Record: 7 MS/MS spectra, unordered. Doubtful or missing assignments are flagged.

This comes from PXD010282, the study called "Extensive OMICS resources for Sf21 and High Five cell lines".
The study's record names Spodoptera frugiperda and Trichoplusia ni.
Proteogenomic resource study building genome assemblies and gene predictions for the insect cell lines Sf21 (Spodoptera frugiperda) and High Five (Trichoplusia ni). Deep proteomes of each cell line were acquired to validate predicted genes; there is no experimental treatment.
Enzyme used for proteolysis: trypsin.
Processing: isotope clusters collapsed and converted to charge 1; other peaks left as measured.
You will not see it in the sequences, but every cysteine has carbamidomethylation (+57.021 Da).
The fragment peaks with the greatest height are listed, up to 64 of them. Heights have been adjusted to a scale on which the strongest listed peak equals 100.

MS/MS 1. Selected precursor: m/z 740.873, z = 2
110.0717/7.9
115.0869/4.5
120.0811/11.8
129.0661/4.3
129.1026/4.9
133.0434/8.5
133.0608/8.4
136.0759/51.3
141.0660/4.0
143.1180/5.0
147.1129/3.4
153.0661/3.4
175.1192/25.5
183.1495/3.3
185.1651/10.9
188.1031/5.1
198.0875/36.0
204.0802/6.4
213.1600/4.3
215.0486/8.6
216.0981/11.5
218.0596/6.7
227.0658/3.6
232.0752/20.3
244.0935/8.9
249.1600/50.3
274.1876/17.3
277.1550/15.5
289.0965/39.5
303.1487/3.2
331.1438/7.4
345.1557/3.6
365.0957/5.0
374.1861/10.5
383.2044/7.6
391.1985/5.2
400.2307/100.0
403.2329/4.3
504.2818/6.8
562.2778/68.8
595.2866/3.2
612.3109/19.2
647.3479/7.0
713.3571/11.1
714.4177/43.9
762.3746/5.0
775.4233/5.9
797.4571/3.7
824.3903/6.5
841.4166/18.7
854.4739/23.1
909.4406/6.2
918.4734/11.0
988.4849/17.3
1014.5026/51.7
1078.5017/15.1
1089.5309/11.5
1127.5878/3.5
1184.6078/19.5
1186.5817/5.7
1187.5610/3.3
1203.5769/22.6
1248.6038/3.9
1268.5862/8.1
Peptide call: LVSSGQFDSAGIGSR
ID confidence: possible
Labelled peaks: Imm-F 120.0811 | y1+ 175.1192 | a2+ 185.1651 | b2+ 213.1600 | y7+ 647.3479 | y8+ 762.3746 | y9+ 909.4406 | y13+ 1268.5862

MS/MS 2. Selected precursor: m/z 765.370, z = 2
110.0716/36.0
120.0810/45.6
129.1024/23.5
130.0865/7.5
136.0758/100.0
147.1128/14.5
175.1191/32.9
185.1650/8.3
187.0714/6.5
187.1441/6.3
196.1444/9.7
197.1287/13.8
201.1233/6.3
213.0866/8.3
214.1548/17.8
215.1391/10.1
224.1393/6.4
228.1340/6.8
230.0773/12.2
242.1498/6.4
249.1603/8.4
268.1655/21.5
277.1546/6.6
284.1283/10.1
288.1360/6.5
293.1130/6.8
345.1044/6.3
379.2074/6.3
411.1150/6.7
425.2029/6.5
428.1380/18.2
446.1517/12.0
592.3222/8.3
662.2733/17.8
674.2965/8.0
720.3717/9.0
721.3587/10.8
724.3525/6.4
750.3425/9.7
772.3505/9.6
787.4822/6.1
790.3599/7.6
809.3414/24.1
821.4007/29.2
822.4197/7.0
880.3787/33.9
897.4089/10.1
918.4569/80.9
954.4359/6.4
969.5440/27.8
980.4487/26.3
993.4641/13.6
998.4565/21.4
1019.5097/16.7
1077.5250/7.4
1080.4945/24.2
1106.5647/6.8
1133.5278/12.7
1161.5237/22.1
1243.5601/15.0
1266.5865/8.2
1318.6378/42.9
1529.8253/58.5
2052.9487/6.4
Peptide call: ATIYSLAFGEDADR as its M+1 isotope
ID confidence: confident
Elemental formula: C67H101N17O24 | Backbone bonds with an ion: 7 of 13 | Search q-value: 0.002
Labelled peaks: Imm-F 120.0810 | Imm-Y 136.0758 | y1+ 175.1191 | b3-H2O+ 268.1655 | y6+ 662.2733 | y7+ 809.3414 | y8+ 880.3787 | y9+ 993.4641 | y10+ 1080.4945 | y11+ 1243.5601

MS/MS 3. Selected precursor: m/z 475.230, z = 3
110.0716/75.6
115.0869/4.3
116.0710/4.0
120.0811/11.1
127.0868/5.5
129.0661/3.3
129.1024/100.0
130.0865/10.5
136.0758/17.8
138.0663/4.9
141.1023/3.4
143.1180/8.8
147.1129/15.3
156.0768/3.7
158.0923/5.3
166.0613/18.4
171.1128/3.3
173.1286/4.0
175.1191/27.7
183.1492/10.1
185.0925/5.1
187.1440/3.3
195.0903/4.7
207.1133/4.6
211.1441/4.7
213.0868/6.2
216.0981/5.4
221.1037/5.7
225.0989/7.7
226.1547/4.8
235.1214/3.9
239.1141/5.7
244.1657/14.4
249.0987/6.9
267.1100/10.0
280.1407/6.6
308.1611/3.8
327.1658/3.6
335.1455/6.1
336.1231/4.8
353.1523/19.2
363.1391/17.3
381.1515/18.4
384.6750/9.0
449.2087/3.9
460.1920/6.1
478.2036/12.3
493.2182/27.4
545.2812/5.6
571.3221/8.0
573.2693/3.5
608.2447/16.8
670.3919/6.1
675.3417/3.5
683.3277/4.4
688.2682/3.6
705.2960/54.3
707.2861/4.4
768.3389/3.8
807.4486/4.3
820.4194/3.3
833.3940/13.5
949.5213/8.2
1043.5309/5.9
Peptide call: [Formyl]-HTNPLKPDCSAR
ID confidence: probable
Elemental formula: C58H94N20O20S | Backbone bonds with an ion: 9 of 11 | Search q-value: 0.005
Labelled peaks: Imm-H 110.0716 | a1+ 138.0663 | y1-NH3+ 158.0923 | b1+ 166.0613 | y1+ 175.1191 | internal-PL-CO 183.1492 | internal-PD-CO 185.0925 | internal-PL 211.1441 | internal-PD 213.0868 | internal-TN 216.0981 | internal-KP 226.1547 | a2+ 239.1141 | b2-H2O+ 249.0987 | b2+ 267.1100 | y6++ 353.1523 | b3-H2O+ 363.1391 | b3+ 381.1515 | b4-H2O+ 460.1920 | b4+ 478.2036 | y4+ 493.2182 | y5+ 608.2447 | y6-NH3+ 688.2682 | y6+ 705.2960 | y7+ 833.3940 | y9+ 1043.5309

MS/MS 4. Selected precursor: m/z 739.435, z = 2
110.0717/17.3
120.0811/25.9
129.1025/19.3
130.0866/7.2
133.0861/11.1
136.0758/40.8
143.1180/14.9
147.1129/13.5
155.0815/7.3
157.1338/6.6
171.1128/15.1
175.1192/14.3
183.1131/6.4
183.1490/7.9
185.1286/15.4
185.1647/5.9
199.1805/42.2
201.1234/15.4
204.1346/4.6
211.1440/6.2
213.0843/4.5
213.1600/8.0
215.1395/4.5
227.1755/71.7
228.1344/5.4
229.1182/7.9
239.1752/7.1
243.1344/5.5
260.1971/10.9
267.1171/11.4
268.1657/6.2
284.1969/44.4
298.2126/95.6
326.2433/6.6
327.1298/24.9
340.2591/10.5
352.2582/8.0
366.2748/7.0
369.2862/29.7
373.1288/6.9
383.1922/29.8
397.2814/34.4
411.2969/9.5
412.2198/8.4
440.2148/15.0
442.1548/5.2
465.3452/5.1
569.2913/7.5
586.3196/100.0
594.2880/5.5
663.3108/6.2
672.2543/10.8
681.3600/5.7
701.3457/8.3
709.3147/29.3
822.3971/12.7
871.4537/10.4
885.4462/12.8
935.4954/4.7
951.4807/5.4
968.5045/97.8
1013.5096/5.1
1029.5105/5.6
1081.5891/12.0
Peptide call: LLAVLPGLDPNDIK
ID confidence: confident
Elemental formula: C68H116N16O20 | Backbone bonds with an ion: 9 of 13 | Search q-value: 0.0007
Labelled peaks: y1-H2O+ 129.1025 | y1-NH3+ 130.0866 | internal-AV-CO 143.1180 | y1+ 147.1129 | internal-PG 155.0815 | internal-LA-CO 157.1338 | internal-AV 171.1128 | internal-LP-CO 183.1490 | internal-LA 185.1286 | internal-VL-CO 185.1647 | a2+ 199.1805 | internal-LD-CO 201.1234 | internal-LP 211.1440 | internal-VL 213.1600 | b2+ 227.1755 | internal-LD 229.1182 | y2+ 260.1971 | internal-LPG 268.1657 | internal-LAV 284.1969 | b3+ 298.2126 | internal-DPN 327.1298 | a4+ 369.2862 | internal-PGLD 383.1922 | b4+ 397.2814 | internal-LDPN 440.2148 | internal-DPND 442.1548 | y5-NH3+ 569.2913 | y5+ 586.3196 | internal-PGLDPN 594.2880 | y6+ 701.3457 | y8+ 871.4537 | y9-NH3+ 951.4807 | y9+ 968.5045 | y10+ 1081.5891

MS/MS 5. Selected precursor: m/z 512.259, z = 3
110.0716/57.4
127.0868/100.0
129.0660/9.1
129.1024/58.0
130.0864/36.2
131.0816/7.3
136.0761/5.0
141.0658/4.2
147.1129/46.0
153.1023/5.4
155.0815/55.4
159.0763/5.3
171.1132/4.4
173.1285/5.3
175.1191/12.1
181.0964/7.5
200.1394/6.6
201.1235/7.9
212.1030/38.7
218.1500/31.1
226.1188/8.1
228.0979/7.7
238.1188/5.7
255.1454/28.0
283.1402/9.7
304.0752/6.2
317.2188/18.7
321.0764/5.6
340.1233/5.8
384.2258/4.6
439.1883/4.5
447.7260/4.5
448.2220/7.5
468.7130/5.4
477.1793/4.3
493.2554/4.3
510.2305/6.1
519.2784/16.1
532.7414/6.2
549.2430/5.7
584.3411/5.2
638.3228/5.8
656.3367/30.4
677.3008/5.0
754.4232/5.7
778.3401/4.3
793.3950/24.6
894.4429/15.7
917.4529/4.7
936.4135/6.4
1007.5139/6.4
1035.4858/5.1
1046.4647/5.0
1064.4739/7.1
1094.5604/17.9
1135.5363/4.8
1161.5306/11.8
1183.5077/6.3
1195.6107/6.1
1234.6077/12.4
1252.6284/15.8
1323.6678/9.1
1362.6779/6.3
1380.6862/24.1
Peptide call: GPGAGTSLTHHSDVAK
ID confidence: confident
Elemental formula: C64H103N21O23 | Backbone bonds with an ion: 13 of 15 | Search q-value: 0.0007
Labelled peaks: Imm-H 110.0716 | a2+ 127.0868 | internal-GA 129.0660 | y1-H2O+ 129.1024 | y1-NH3+ 130.0864 | internal-GT-CO 131.0816 | internal-GT-H2O 141.0658 | y1+ 147.1129 | b2+ 155.0815 | internal-GT 159.0763 | internal-VA 171.1132 | y2-H2O+ 200.1394 | y2-NH3+ 201.1235 | b3+ 212.1030 | y2+ 218.1500 | internal-PGA 226.1188 | a4+ 255.1454 | b4+ 283.1402 | y3+ 317.2188 | internal-HSD 340.1233 | y8++ 447.7260 | y15+++ 493.2554 | b7-H2O+ 510.2305 | y5+ 519.2784 | y6-H2O+ 638.3228 | y6+ 656.3367 | y7+ 793.3950 | y8+ 894.4429 | y10+ 1094.5604 | y11+ 1195.6107 | y12-H2O+ 1234.6077 | y12+ 1252.6284 | y13+ 1323.6678 | y14-H2O+ 1362.6779 | y14+ 1380.6862

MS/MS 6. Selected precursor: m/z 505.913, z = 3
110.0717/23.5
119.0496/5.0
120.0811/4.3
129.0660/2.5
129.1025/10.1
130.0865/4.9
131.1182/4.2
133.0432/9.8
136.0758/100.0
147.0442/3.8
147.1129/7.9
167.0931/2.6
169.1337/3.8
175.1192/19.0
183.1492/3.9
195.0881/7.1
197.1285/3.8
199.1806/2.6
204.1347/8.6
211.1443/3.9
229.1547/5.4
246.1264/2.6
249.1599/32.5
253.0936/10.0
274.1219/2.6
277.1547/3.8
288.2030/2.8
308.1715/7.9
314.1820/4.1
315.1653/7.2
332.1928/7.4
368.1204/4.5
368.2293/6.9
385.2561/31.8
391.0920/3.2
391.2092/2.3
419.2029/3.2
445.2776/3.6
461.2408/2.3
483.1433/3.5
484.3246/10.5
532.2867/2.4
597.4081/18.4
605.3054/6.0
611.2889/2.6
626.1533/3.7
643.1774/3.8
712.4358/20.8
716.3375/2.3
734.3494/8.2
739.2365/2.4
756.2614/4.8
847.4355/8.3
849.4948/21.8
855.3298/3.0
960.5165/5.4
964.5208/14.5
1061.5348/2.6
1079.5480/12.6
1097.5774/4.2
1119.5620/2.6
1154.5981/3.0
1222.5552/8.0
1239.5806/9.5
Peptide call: YLCN[Deamidated]DHDLVPIR
ID confidence: confident
Elemental formula: C66H102N18O21S | Backbone bonds with an ion: 10 of 11 | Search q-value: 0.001
Labelled peaks: Imm-H 110.0717 | Imm-C(cam) 133.0432 | Imm-Y 136.0758 | internal-VP-CO 169.1337 | y1+ 175.1192 | internal-PI-CO 183.1492 | internal-VP 197.1285 | internal-PI 211.1443 | internal-LC-CO 246.1264 | a2+ 249.1599 | internal-DH 253.0936 | internal-LC 274.1219 | b2+ 277.1547 | y2+ 288.2030 | internal-N[Deamidated]DH 368.1204 | y3-NH3+ 368.2293 | y3+ 385.2561 | internal-CN[Deamidated]D 391.0920 | y4+ 484.3246 | y5+ 597.4081 | y10-H2O++ 611.2889 | y6+ 712.4358 | y7+ 849.4948 | y8+ 964.5208 | y9-H2O+ 1061.5348 | y9+ 1079.5480 | y10-NH3+ 1222.5552 | y10+ 1239.5806

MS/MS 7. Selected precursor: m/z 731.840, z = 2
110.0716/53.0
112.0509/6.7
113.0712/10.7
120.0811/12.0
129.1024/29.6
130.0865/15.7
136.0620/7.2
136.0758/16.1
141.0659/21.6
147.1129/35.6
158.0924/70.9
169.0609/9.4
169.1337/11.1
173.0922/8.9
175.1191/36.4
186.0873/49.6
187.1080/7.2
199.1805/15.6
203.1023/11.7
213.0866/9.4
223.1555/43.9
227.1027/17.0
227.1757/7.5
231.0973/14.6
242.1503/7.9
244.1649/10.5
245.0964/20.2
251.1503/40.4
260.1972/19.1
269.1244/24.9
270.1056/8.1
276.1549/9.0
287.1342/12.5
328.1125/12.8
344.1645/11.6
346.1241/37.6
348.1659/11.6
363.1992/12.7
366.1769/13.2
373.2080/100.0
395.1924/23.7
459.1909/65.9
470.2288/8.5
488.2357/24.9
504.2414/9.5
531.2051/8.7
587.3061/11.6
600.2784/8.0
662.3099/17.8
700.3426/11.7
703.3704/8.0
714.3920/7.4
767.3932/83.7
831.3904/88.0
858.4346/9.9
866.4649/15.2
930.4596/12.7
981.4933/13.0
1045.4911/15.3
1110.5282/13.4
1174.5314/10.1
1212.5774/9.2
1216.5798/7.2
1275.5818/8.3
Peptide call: NATEDVPM[Oxidation]VDPEK as its M+2 isotope
ID confidence: probable
Lower-ranked matches: NATEDVP[Oxidation]MVDPEK as its M+2 isotope - unlikely
The fragments leave the site open.
Elemental formula: C60H97N15O25S | Backbone bonds with an ion: 10 of 12 | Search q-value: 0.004
Labelled peaks, assuming the first: y1-H2O+ 129.1024 | y1-NH3+ 130.0865 | y1+ 147.1129 | a2+ 158.0924 | b2-NH3+ 169.0609 | b2+ 186.0873 | b3-H2O+ 269.1244 | b3-NH3+ 270.1056 | y2+ 276.1549 | b3+ 287.1342 | internal-TED-H2O 328.1125 | internal-VPM[Oxidation] 344.1645 | internal-TED 346.1241 | y3+ 373.2080 | internal-DVPM[Oxidation] 459.1909 | y4-H2O+ 470.2288 | y4+ 488.2357 | b5+ 531.2051 | y5+ 587.3061 | y7-CH4SO+ 767.3932 | y7+ 831.3904 | y8-CH4SO+ 866.4649 | y8+ 930.4596 | y9-CH4SO+ 981.4933 | y9+ 1045.4911 | y10-CH4SO+ 1110.5282 | y10+ 1174.5314 | y11+ 1275.5818